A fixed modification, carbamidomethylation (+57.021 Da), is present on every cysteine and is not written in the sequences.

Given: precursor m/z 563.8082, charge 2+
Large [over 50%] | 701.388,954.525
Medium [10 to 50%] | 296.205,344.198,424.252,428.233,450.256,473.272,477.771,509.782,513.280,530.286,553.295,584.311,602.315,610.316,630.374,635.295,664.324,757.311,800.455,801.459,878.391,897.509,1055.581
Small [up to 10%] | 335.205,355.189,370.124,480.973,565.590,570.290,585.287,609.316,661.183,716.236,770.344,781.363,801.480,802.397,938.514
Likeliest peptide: ATGPVVEQAVR
Conf.: 99%
Modifications: none | Calculated mass: 1125.6142 Da | Error: -11.0 ppm | Bonds covered: 7 of 10 | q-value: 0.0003 | From protein: Probable ATP-dependent RNA helicase DDX56 (DDX56, Q3SZ40) | Position in protein: 74-84 | Species: Bos taurus | Residues the ladder does not order: Q8-R11
Peaks accounted for: {"y4": 473.272, "y5": 602.315, "y6": 701.388, "y7": 800.455, "y8": 897.509, "y9": 954.525, "y9(2+)": 477.771, "y10": 1055.581, "y5-H2O": 584.311, "y5-NH3": 585.287, "int. PVVEQ": 553.295}

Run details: The sample analysed here came from Bos taurus. The study follows proteome changes across preimplantation development of bovine embryos produced in vivo in superovulated, inseminated donor cows. Pools of embryos at successive stages (8-12 cell, morula, compact morula, blastocyst in these runs) were compared by label-free spectral counting, with pairwise comparisons between consecutive stages. Experimental condition: strain: Holstein (donor dams); material: pooled embryos; setting: developed in vivo; time: blastocyst. The peptides come from proteins digested with trypsin. Mass spectrometer used: timsTOF Pro.